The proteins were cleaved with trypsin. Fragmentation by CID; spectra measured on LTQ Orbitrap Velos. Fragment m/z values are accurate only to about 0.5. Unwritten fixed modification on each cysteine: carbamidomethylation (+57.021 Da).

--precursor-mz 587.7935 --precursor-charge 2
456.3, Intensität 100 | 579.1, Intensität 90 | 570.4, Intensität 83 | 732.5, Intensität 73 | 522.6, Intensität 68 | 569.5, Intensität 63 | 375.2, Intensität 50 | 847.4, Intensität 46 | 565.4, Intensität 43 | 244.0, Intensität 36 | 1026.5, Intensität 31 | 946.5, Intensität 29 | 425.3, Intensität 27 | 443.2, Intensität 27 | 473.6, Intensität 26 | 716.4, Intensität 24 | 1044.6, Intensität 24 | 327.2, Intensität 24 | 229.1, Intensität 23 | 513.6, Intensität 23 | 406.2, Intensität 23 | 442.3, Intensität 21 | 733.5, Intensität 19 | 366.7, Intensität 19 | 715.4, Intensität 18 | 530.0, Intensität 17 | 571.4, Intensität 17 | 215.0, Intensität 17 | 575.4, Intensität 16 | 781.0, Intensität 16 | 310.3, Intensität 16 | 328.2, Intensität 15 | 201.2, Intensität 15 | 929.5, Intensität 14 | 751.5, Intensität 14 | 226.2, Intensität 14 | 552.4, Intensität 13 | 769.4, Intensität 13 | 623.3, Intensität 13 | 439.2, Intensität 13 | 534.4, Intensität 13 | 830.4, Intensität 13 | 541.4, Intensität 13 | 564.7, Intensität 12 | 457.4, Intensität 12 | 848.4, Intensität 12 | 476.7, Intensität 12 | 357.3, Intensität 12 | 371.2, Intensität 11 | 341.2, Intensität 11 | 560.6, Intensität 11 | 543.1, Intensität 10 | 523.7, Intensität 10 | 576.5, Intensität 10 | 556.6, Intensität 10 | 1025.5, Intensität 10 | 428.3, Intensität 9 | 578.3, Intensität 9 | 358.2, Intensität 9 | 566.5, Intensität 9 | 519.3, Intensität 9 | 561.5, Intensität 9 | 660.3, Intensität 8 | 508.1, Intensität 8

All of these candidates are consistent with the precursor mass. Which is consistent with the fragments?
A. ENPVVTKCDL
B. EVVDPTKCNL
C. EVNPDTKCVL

The answer is EVVDPTKCNL, option B. The matched b and y ions number 4 for A, 14 for B and 7 for C.

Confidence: high
Fragment matches: 201.2: a2 | 229.1: b2 | 310.3: b3-H2O | 328.2: b3 | 406.2: y3 | 425.3: b4-H2O | 443.2: b4 | 534.4: y4 | 579.1: precursor-H2O(2+) | 623.3: b6-H2O | 715.4: y6-NH3 | 732.5: y6 | 733.5: y6 M+1 | 751.5: b7-H2O | 769.4: b7 | 830.4: y7-NH3 | 847.4: y7 | 848.4: y7 M+1 | 929.5: b8 | 946.5: y8 | 1025.5: b9-H2O | 1026.5: b9-NH3